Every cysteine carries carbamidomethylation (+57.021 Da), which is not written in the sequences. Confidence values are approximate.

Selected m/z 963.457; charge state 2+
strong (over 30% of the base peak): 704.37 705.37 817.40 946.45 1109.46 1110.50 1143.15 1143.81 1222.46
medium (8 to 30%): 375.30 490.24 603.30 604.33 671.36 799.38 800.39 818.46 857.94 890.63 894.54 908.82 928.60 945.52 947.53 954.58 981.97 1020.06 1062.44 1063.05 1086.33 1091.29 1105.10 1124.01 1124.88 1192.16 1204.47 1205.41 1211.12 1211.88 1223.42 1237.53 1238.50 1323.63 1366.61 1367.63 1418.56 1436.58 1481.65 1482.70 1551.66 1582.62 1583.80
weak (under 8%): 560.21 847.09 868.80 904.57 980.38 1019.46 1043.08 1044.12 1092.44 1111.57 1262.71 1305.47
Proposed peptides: {"AGSQTDEQYEITLDSIR": "near certain, 99%"}
PTMs: none | Molecular formula: C80H128N22O33 | Monoisotopic mass: 1924.9014 Da | Matched intensity: 59% | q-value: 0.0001 | Stretches of unproven order: A1-Q4, S15-R17
Peak identities: 375.30 y3, 490.24 y4, 560.21 b6, 603.30 y5, 604.33 y5 iso1, 671.36 b7-H2O, 704.37 y6, 705.37 y6 iso1, 799.38 y7-H2O or b8-H2O, 800.39 y7-NH3, 817.40 y7, 818.46 y7 iso1, 847.09 y14-H2O^2+, 946.45 y8, 947.53 y8 iso1, 954.58 p-H2O^2+, 980.38 b9, 1091.29 b10-H2O, 1109.46 y9, 1110.50 y9 iso1, 1204.47 b11-H2O, 1222.46 b11, 1223.42 b11 iso1, 1237.53 y10, 1238.50 y10 iso1, 1305.47 b12-H2O, 1323.63 b12, 1366.61 y11, 1367.63 y11 iso1, 1418.56 b13-H2O, 1436.58 b13, 1481.65 y12, 1482.70 y12 iso1, 1551.66 b14, 1582.62 y13, 1583.80 y13 iso1

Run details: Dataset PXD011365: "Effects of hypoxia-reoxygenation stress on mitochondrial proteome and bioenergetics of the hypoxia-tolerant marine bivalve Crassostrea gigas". Species: Magallana gigas. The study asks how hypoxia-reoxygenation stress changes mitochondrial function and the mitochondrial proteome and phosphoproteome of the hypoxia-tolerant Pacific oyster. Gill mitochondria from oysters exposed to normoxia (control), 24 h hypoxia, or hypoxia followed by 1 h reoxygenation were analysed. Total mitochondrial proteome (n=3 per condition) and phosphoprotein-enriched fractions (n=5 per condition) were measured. Sample details: material: gill mitochondria; extract: phosphoprotein-enriched mitochondrial proteins. Cleavage enzyme: trypsin. The experiment used CID for fragmentation. Fragments were measured at unit resolution, so match them within 0.5 m/z.